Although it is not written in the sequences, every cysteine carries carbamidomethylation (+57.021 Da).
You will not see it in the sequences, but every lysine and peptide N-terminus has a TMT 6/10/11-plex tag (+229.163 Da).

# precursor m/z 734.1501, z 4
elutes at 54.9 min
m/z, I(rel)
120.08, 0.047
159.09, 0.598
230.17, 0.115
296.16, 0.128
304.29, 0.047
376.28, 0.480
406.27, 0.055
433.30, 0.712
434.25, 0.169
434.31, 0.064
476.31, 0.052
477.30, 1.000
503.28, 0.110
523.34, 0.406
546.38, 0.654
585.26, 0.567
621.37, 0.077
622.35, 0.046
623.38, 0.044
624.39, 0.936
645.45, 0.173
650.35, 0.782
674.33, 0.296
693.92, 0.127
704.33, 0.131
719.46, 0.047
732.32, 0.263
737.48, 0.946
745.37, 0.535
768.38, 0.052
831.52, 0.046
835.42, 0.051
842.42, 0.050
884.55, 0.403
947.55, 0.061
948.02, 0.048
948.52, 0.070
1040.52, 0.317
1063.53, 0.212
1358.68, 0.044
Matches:
#1 SGQGDAPPTPPTPVDLDLDWVLGK (0.90)
Chemical formula: C127[13C]8H211N29[15N]2O41
Monoisotopic mass: 2932.5588 Da
Error: +4.3 ppm
Intensity explained: 37%
From protein: Phosphoribosylformylglycinamidine synthase (Pfas, D4AB17)
Location: 611-634
Organism: Rattus norvegicus
Order not shown by the fragments: S1-D5, P8-T9, P10-W20
Peak assignments: 159.09 imm. W | 230.17 whole tag | 296.16 PPT internal | 376.28 y1 | 433.30 y2 | 546.38 y3 | 645.45 y4 | 674.33 b5 | 745.37 b6 | 842.42 b7 | 1040.52 b9

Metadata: Organism: Rattus norvegicus. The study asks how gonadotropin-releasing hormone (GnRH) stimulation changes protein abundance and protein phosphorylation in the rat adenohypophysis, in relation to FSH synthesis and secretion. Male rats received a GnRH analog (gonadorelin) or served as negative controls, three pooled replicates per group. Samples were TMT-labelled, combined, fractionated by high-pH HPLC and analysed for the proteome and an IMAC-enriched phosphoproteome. Recorded for this sample: material: adenohypophysis; multiplexed conditions: negative control and GnRH (gonadorelin) treated. Cleavage enzyme: trypsin. Instrument used: Q Exactive HF. Fragmentation used: HCD.